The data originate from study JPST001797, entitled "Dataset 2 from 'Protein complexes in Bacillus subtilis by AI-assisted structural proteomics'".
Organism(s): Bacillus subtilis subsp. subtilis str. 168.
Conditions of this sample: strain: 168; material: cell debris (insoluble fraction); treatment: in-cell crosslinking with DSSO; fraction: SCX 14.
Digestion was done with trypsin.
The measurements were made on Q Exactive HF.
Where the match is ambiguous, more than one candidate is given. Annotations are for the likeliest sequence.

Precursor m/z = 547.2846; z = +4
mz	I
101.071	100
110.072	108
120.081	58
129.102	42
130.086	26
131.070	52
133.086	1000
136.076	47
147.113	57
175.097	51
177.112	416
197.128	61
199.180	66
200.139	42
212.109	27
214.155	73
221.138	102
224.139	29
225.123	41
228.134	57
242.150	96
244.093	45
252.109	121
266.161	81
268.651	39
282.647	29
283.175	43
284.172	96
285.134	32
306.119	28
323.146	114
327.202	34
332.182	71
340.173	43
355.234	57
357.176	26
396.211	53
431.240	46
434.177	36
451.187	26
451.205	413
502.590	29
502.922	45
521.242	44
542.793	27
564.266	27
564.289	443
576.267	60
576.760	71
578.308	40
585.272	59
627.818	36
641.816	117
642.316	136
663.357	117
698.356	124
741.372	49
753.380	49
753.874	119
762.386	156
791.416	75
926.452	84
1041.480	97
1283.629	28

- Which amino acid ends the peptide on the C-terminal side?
  Lysine (K)

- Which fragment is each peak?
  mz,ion
147.113,y1
284.172,y2
431.240,y3
578.308,y4
741.372,y5
926.452,y7
1041.480,y8
521.242,y8++
585.272,y9++
641.816,y10++
698.356,y11++
762.386,y12++
252.109,b2
323.146,b3
451.205,b4
564.289,b5
282.647,b5++
663.357,b6
332.182,b6++
791.416,b7
396.211,b7++
129.102,y1-H2O
130.086,y1-NH3
266.161,y2-H2O
576.267,y9-H2O++
576.760,y9-NH3++
753.380,y12-H2O++
753.874,y12-NH3++
306.119,b3-NH3
434.177,b4-NH3
200.139,internal-VQ-CO
214.155,internal-QI-CO
228.134,internal-VQ
242.150,internal-QI
244.093,internal-QD
285.134,internal-FH
355.234,internal-QLL
357.176,internal-LQD
101.071,imm. Q
110.072,imm. H
120.081,imm. F
136.076,imm. Y
642.316,y10++ iso1

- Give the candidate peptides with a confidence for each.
  * NHAQIVQLLQDGQYFFHK - 0.99

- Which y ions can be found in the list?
  y1, y2, y3, y4, y5, y7, y8, y9, y10, y11 and y12.